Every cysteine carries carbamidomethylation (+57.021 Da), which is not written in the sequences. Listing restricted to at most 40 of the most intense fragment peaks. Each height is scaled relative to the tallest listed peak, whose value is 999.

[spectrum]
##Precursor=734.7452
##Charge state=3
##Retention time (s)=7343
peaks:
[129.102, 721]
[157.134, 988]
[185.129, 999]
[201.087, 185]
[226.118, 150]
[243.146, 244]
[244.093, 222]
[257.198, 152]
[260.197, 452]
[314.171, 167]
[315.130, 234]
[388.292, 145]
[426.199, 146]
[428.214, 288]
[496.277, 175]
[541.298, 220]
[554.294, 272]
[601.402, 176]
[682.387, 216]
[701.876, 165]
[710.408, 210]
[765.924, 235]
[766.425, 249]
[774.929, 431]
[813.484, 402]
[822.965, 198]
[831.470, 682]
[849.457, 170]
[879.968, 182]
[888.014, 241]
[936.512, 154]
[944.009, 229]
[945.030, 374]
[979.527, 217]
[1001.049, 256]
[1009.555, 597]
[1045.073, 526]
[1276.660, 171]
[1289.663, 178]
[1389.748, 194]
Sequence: LAENLLEALREHPDVNKKI, 99%
Modified residues: none
Calculated monoisotopic mass: 2201.2168 Da
Precursor mass error: -1.4 ppm
Share of listed intensity explained: 81%
Bonds covered: 11 of 18
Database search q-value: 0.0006
Order not fixed by the main ion series: A8-H12, P13-D14, V15-N16, K18-I19
Peaks accounted for: 157.134 = a2 | 185.129 = b2 | 201.087 = internal AE | 243.146 = internal NK | 244.093 = internal EN | 257.198 = internal KK | 260.197 = y2 | 314.171 = b3 | 315.130 = internal AEN | 388.292 = y3 | 426.199 = internal PDVN | 428.214 = b4 | 541.298 = b5 | 554.294 = internal PDVNK | 601.402 = y5 | 682.387 = internal PDVNKK | 710.408 = y12²⁺ | 765.924 = y13-H2O²⁺ | 766.425 = y13-H2O²⁺+i | 774.929 = y13²⁺ | 813.484 = y7 | 822.965 = y14-NH3²⁺ | 831.470 = y14²⁺ | 888.014 = y15²⁺ | 936.512 = y16-NH3²⁺ | 945.030 = y16²⁺ | 1001.049 = y17-NH3²⁺ | 1009.555 = y17²⁺ | 1045.073 = y18²⁺ | 1389.748 = b12

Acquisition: The protein sample was treated with Asp-N for digestion. Measured on Orbitrap Exploris 480 (HCD).